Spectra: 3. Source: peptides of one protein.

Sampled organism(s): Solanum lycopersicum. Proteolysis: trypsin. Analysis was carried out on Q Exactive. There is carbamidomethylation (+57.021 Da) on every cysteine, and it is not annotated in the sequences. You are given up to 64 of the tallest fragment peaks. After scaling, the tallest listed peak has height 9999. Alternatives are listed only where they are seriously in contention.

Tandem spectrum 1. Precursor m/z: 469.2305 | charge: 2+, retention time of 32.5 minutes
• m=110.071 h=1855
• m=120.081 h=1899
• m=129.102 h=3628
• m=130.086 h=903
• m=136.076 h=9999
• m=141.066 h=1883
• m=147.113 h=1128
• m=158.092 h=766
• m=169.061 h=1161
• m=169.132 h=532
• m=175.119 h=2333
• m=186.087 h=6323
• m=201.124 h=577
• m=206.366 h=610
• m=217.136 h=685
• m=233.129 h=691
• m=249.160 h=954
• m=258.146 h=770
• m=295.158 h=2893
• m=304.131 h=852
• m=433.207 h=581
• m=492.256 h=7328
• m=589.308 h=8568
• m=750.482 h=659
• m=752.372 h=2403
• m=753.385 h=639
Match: ANYPPYGR
Probability correct: 99%
Marked peaks: y1 at 175.119; y4 at 492.256; y5 at 589.308; y5 2+ at 295.158; y6 at 752.372; b2 at 186.087; b2-NH3 at 169.061; a2 at 158.092; Imm-Y at 136.076

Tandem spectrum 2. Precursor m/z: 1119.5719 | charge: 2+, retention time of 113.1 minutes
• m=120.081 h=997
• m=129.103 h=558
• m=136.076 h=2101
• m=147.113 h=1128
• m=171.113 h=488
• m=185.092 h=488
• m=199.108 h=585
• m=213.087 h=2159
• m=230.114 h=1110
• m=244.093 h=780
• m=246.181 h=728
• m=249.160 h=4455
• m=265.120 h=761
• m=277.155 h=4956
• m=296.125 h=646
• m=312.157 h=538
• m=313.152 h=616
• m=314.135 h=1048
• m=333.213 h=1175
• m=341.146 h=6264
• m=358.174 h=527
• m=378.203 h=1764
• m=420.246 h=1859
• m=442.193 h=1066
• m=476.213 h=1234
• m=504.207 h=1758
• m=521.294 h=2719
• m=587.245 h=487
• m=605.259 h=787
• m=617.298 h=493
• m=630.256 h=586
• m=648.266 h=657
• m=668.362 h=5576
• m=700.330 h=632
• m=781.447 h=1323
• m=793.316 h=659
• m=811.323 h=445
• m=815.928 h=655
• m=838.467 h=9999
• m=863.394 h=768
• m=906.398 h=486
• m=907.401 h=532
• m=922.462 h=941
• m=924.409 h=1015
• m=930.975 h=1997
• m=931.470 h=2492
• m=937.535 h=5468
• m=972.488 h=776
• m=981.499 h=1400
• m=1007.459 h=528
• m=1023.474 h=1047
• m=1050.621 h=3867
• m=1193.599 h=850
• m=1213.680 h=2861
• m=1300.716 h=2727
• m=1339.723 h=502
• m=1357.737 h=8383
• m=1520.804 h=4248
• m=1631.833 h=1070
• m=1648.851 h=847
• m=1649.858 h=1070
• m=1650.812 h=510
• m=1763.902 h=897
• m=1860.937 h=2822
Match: LYTPDQYGSYLVGIFTSSVK
Probability correct: 99%
Marked peaks: y1 at 147.113; y2 at 246.181; y3 at 333.213; y4 at 420.246; y5 at 521.294; y6 at 668.362; y7 at 781.447; y8 at 838.467; y9 at 937.535; y10 at 1050.621; y11 at 1213.680; y12 at 1300.716; y13 at 1357.737; y14 at 1520.804; y15 at 1648.851; y17 at 1860.937; y17 2+ at 930.975; y18 2+ at 981.499; b2 at 277.155; b3 at 378.203; y1-H2O at 129.103; y13-H2O at 1339.723; y15-NH3 at 1631.833; y15-H2O 2+ at 815.928; y17-NH3 2+ at 922.462; y18-H2O 2+ at 972.488; b6-H2O at 700.330; b7-H2O at 863.394; a2 at 249.160; int(GI) at 171.113; int(PD-CO) at 185.092; int(TP) at 199.108; int(PD) at 213.087; int(DQ) at 244.093; int(YT) at 265.120; int(TPD-H2O) at 296.125; int(TPD) at 314.135; int(PDQ) at 341.146; int(TPDQ) at 442.193; int(PDQY) at 504.207; int(PDQYGS) at 648.266; Imm-F at 120.081; Imm-Y at 136.076; y17 2+ iso1 at 931.470; y15 iso1 at 1649.858

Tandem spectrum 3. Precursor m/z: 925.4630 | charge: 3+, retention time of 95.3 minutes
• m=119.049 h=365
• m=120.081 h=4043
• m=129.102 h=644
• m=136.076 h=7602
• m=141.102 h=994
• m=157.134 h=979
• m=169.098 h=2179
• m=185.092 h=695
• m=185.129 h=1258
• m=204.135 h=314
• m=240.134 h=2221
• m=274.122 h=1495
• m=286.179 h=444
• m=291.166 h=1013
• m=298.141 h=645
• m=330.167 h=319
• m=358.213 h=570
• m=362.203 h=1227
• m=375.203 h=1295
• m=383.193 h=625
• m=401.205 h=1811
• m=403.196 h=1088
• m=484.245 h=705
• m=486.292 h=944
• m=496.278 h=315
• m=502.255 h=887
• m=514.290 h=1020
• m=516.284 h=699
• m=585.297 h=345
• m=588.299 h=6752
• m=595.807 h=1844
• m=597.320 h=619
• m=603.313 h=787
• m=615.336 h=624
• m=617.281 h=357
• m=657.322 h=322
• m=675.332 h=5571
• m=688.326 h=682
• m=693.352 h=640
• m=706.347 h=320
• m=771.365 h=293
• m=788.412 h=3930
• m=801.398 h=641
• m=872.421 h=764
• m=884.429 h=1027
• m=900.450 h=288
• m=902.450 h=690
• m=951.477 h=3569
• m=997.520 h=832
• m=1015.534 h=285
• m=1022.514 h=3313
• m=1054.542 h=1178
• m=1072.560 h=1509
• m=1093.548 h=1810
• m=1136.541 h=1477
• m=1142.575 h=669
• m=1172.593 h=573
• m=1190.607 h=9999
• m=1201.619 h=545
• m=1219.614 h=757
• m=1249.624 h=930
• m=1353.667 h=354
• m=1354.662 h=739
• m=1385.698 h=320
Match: LATDITADTLGFTTYPAAYLSPEASGK
Probability correct: 99%
Marked peaks: y2 at 204.135; y3 at 291.166; y4 at 362.203; y6 at 588.299; y7 at 675.332; y8 at 788.412; y9 at 951.477; y10 at 1022.514; y11 at 1093.548; y12 at 1190.607; y12 2+ at 595.807; y13 at 1353.667; b2 at 185.129; b3 at 286.179; b4 at 401.205; b5 at 514.290; b6 at 615.336; b8 at 801.398; b9 at 902.450; b10 at 1015.534; b11 at 1072.560; b12 at 1219.614; y1-H2O at 129.102; y7-H2O at 657.322; y12-H2O at 1172.593; b4-H2O at 383.193; b5-H2O at 496.278; b6-H2O at 597.320; b9-H2O at 884.429; b10-H2O at 997.520; b11-H2O at 1054.542; b12-H2O at 1201.619; a2 at 157.134; a5 at 486.292; int(PA-CO) at 141.102; int(PA) at 169.098; int(SP) at 185.092; int(PAA) at 240.134; int(PEA) at 298.141; int(TDI) at 330.167; int(YPAA) at 403.196; int(PAAYL) at 516.284; int(PAAYLS) at 603.313; Imm-F at 120.081; Imm-Y at 136.076

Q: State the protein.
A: GDSL esterase/lipase APG (A0A3Q7FVV5).

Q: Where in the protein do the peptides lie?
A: ANYPPYGR (59-66), LATDITADTLGFTTYPAAYLSPEASGK (82-108), LYTPDQYGSYLVGIFTSSVK (190-209).

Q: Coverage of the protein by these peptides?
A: They cover 7% of the protein, 55 of its 734 residues.